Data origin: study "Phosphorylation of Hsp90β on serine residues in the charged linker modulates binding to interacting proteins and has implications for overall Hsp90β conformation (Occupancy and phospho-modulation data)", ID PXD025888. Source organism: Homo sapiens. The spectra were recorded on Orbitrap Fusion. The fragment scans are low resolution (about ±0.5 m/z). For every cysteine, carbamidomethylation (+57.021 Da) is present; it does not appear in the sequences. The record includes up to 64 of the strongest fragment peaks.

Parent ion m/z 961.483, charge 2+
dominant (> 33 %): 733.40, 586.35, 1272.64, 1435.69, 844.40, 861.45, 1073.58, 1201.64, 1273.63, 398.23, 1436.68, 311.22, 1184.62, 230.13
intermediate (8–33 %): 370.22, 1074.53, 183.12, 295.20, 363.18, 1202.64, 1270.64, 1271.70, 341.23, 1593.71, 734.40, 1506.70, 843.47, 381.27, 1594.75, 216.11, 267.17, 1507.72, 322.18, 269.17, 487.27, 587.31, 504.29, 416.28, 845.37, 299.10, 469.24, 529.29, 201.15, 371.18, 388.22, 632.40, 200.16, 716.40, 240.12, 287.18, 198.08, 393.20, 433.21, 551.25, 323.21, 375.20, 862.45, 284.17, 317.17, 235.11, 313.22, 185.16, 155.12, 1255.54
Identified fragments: y1 (155.12), b2-H2O (183.12), b2 (201.15), y2-NH3 (267.17), y2 (284.17), b3-H2O (311.22), y3-NH3 (381.27), a4 (388.22), y3 (398.23), b4 (416.28), b5-H2O (469.24), b5 (487.27), y4 (529.29), y5 (586.35), y5 M+1 (587.31), b6-H2O (632.40), y6-NH3 (716.40), y6 (733.40), y6 M+1 (734.40), y7-H2O (843.47), y7-NH3 (844.40), y7-NH3 M+1 (845.37), y7 (861.45), y7 M+1 (862.45), y9 (1073.58), y9 M+1 (1074.53), y10-NH3 (1184.62), y10 (1201.64), y10 M+1 (1202.64), y11 (1272.64), y11 M+1 (1273.63), y12 (1435.69), y12 M+1 (1436.68), y13 (1506.70), y14 (1593.71), y14 M+1 (1594.75)
Proposed sequence: VTQSAYAQIVQFGMNEK[+8.0142]
Match confidence: secure
Molecular formula: C78[13C]6H132N20[15N]2O27S
Calculated monoisotopic mass: 1920.9495 Da
Matched intensity: 70%
Cleavages seen: 14 of 16
Protein match: Mitochondrial inner membrane m-AAA protease component AFG3L2 (AFG3L2, Q9Y4W6)
Residues: 653-669
Precursor neutral mass: 1920.951 Da
Stretches of unproven order: V1-T2, I9-V10